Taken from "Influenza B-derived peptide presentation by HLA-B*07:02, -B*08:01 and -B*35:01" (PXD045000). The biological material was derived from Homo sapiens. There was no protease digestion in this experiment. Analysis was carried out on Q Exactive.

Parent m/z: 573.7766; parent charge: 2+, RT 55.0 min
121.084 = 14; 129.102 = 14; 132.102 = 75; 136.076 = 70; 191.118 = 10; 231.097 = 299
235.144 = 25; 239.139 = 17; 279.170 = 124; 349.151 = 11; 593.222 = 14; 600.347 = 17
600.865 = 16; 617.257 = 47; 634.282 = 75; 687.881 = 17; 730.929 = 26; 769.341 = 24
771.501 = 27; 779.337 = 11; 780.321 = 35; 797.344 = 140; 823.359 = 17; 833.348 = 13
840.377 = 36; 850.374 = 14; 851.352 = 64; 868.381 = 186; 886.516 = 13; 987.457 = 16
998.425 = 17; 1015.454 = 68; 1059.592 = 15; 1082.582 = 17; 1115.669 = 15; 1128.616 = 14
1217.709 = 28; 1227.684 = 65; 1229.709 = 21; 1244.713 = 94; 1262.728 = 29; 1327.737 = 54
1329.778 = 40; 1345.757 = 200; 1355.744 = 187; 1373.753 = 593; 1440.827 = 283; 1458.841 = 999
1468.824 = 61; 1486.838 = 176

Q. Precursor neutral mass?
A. The expression (m/z − 1.00728) × 2 evaluates to 1145.539 Da.

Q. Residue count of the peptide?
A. Length: 9 residues.

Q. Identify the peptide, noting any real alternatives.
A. KFDENYAFL
Probability: 99%
Also possible: -

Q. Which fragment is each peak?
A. 132.102 -> y(1) | 279.170 -> y(2) | 634.282 -> b(5) | 797.344 -> b(6) | 868.381 -> b(7) | 1015.454 -> b(8) | 617.257 -> b(5)-NH3 | 779.337 -> b(6)-H2O | 780.321 -> b(6)-NH3 | 850.374 -> b(7)-H2O | 851.352 -> b(7)-NH3 | 998.425 -> b(8)-NH3 | 987.457 -> a(8) | 349.151 -> int. NYA | 136.076 -> imm. Y

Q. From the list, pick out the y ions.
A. y1 and y2.

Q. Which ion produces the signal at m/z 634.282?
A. Identity of m/z 634.282: b(5) - the first 5 residues (KFDEN), charge 1+.

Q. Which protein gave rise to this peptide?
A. DNA dC->dU-editing enzyme APOBEC-3B (APOBEC3B, Q9UH17), residues 173 to 181.